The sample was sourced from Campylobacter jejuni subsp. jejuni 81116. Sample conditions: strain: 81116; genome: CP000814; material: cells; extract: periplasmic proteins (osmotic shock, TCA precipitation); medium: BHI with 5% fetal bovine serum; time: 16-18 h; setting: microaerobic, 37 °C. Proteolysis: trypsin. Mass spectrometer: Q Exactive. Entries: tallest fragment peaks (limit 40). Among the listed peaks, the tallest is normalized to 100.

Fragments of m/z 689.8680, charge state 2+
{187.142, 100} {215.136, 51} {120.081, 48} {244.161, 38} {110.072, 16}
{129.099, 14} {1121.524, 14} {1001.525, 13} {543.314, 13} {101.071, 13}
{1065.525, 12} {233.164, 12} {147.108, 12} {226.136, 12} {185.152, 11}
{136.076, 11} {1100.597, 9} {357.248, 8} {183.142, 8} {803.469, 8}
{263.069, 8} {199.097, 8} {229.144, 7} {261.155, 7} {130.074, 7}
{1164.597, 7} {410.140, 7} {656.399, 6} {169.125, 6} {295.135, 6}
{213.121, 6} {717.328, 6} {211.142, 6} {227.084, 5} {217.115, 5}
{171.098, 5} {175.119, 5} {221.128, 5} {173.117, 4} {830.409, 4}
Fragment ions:
  244.161 y2
  357.248 y3
  543.314 y5
  656.399 y6
  803.469 y7
  1065.525 y9
  1164.597 y10
  215.136 b2
  1001.525 y9-CH4SO
  1100.597 y10-CH4SO
  187.142 a2
  211.142 internal LP
  263.069 internal DM[Oxidation]
  410.140 internal DM[Oxidation]F
  120.081 imm. F
Peptide matches:
1. TLVDM[Oxidation]FLGELPK [50%]
2. TLVDM[Oxidation]FLGEIPK [50%]
These differ only by I and L, which have the same mass.
Precursor neutral mass: 1377.721 Da